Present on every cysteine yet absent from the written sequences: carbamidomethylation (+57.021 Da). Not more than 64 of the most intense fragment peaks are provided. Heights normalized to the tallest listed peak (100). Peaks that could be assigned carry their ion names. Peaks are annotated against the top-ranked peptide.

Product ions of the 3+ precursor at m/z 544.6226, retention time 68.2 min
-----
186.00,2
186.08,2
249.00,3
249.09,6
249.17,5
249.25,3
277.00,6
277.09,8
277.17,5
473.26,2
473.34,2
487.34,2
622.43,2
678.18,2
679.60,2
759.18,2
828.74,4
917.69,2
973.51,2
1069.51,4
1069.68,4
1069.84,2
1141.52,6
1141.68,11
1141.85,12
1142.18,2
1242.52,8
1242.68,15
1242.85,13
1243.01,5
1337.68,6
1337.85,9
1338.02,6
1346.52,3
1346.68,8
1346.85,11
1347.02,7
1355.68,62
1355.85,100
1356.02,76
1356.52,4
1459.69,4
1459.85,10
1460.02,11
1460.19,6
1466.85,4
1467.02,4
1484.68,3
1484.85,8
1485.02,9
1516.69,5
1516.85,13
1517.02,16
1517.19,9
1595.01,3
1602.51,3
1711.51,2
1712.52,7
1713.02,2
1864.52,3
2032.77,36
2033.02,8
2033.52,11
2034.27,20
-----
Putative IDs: no confident match

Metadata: The study covers Mycoplasmoides genitalium G37 and Mycoplasma mycoides subsp. capri str. GM12. Protein digestion was performed with trypsin. Spectra were acquired on LTQ Orbitrap Velos Pro. Fragments were measured at unit resolution, so match them within 0.5 m/z.